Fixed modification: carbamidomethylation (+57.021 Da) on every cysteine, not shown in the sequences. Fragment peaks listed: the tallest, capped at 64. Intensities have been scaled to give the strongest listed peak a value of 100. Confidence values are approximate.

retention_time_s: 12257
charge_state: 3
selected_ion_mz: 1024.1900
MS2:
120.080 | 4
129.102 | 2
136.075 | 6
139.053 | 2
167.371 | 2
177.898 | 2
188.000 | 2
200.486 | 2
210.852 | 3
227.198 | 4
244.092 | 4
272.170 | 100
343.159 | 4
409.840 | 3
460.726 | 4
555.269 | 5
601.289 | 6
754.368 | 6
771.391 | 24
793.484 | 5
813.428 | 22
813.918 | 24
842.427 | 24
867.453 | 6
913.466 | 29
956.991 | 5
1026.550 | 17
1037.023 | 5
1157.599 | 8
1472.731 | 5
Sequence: ASEPGLAQLLVDQIYENAMIAAGLVDDPR isolated at M+1 90%
Theoretical neutral mass: 3068.5489 Da | Share of listed intensity explained: 71% | Protein match: Heat shock protein 75 kDa, mitochondrial (TRAP1, Q12931) | Measured neutral mass: 3069.548 Da (M+1 peak) | Order not fixed by the main ion series: A1-L6, A7-Q8, L10-A18, G23-L24, V25-D27, P28-R29
Assigned peaks:
272.170	y2
913.466	y9
771.391	y7
842.427	y8
1026.550	y10
1157.599	y11
601.289	y5
754.368	b8
136.075	imm Y
867.453	b9
555.269	b6
343.159	int. VDQ
244.092	int. DQ

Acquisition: Organism of origin: Homo sapiens. Experimental condition: run type: fraction series; strain: HEK293; material: cells; dose: 1 mg peptide; fraction: 02. The proteins underwent trypsin digestion. MS/MS fragmentation: HCD.